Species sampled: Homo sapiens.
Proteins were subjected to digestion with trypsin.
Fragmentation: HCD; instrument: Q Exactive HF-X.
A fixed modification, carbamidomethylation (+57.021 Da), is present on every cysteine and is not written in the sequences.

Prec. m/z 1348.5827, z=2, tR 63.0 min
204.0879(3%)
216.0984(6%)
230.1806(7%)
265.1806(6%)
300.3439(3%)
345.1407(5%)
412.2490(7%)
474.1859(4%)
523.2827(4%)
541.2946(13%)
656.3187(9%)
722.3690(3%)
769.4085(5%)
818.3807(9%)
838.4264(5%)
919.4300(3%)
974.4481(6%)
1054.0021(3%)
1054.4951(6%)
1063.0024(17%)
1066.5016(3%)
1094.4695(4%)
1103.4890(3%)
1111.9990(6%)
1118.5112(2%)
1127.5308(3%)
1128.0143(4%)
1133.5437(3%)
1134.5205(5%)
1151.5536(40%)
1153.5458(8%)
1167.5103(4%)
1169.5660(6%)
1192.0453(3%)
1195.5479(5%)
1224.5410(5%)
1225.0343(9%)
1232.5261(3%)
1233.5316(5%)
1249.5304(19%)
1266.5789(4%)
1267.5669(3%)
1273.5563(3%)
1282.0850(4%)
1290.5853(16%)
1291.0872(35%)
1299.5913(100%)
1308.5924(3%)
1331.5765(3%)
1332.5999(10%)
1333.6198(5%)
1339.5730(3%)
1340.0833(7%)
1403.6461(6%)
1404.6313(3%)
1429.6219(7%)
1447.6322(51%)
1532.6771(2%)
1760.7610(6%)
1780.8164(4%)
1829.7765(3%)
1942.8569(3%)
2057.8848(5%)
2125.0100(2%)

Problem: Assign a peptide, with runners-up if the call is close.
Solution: SQEEPK[+4.0251]DTFEHDPSES[+79.9663]IDEFNK[+4.0251] (prob. 0.98)

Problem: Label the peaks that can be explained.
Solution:
1299.59 precursor-H3PO4(2+)
1447.63 b12
1151.55 y10-H3PO4
1249.53 y10
1063.00 y18-H3PO4(2+)
541.29 y4
1332.60 b11
1225.03 b21-H3PO4(2+) isotope
818.38 b7
656.32 y5
1429.62 b12-H2O
1340.08 precursor-NH3(2+)
412.25 y3
230.18 internal PK[+4.0251]
1054.50 y9-H3PO4
216.10 b2
1760.76 b15
1403.65 y12-H3PO4
265.18 y2
1112.00 y18(2+)
2057.88 b18-H3PO4
1195.55 b10
838.43 y7-H3PO4
769.41 y6
1224.54 b21-H3PO4(2+)
345.14 b3
1233.53 y10-NH3 isotope
1266.58 y11-H3PO4
1780.82 y15-H3PO4
523.28 y4-H2O
474.19 b4
1167.51 b20-H3PO4(2+)
722.37 internal PK[+4.0251]DTFE
1339.57 precursor-H2O(2+)
1942.86 b17-H3PO4
1192.05 y20-H3PO4(2+)
1127.53 y19-H3PO4(2+)
1232.53 y10-NH3
1829.78 b16-H3PO4
1103.49 y18-NH3(2+)
1066.50 b9
919.43 b8
2125.01 y18-H3PO4
1532.68 y13-H3PO4